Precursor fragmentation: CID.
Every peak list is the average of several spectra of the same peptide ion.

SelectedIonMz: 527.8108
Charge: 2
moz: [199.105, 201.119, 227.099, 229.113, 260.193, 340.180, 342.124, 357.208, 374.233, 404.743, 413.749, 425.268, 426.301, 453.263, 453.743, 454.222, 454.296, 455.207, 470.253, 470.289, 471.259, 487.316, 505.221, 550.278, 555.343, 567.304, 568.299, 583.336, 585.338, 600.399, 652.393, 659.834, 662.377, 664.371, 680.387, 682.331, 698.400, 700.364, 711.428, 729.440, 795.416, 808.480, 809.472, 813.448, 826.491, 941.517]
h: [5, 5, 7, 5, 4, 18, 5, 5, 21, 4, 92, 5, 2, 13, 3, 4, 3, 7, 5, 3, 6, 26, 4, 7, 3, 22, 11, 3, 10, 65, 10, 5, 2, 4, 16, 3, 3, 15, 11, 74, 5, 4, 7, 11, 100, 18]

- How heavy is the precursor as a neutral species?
  M = (m/z − 1.00728) × 2 = 1053.607 Da.

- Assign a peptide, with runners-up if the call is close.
  #1 LDPELINLK | high, 99%

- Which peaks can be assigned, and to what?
  199.105 (internal-PE-CO) | 201.119 (a2) | 227.099 (internal-PE) | 229.113 (b2) | 260.193 (y2) | 340.180 (internal-PEL) | 342.124 (internal-DPE) | 357.208 (y3-NH3) | 374.233 (y3) | 404.743 (y7-H2O++) | 413.749 (y7++) | 453.263 (internal-PELI) | 454.296 (internal-LINL) | 455.207 (b4) | 470.253 (internal-ELIN) | 470.289 (y4-NH3) | 471.259 (y8++) | 487.316 (y4) | 550.278 (b5-H2O) | 567.304 (internal-PELIN) | 568.299 (internal-PELIN isotope) | 600.399 (y5) | 680.387 (internal-PELINL) | 711.428 (y6-H2O) | 729.440 (y6) | 795.416 (b7) | 808.480 (y7-H2O) | 809.472 (y7-NH3) | 826.491 (y7) | 941.517 (y8)

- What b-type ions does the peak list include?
  b2, b4 and b7.

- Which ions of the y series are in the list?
  y2, y3, y4, y5, y6, y7 and y8.

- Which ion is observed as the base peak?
  m/z 826.491, ion y7, the last 7 residues (PELINLK), charge 1+.

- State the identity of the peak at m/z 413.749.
  It is y7++ at m/z 413.749: the last 7 residues (PELINLK), charge 2+.